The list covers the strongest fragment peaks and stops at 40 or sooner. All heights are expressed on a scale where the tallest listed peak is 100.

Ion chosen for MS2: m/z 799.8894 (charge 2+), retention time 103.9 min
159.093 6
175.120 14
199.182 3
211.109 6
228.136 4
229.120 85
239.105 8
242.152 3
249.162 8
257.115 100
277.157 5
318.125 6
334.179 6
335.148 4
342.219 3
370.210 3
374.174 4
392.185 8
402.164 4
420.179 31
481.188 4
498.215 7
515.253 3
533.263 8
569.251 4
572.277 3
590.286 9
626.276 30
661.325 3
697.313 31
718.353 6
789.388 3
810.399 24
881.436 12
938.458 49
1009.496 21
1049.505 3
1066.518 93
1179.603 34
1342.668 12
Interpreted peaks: y1 175.120, a2 229.120, b2-H2O 239.105, int LGA 242.152, int YL-CO 249.162, b2 257.115, int YL 277.157, y2-NH3 318.125, int YLG 334.179, y2 335.148, a3 392.185, b3-H2O 402.164, b3 420.179, y3-NH3 481.188, y3 498.215, b4-H2O 515.253, b4 533.263, y4 569.251, b5-H2O 572.277, b5 590.286, y5 626.276, b6 661.325, y6 697.313, b7 718.353, b8 789.388, y7 810.399, y8 881.436, y9 938.458, y10 1009.496, y11 1066.518, y12 1179.603, y13 1342.668
Peptide: [Acetyl]-DVYLGAGALAGAYC[Carbamidomethyl]R
Reliability: low, 60%

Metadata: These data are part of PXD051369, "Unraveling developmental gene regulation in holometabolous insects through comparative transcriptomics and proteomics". The sample analysed here came from Bombyx mori. The sample: material: whole animal; time: egg, freshly laid (white); stage: egg. Proteolytic enzyme: trypsin. Spectra were recorded on Orbitrap Exploris 480 using HCD fragmentation.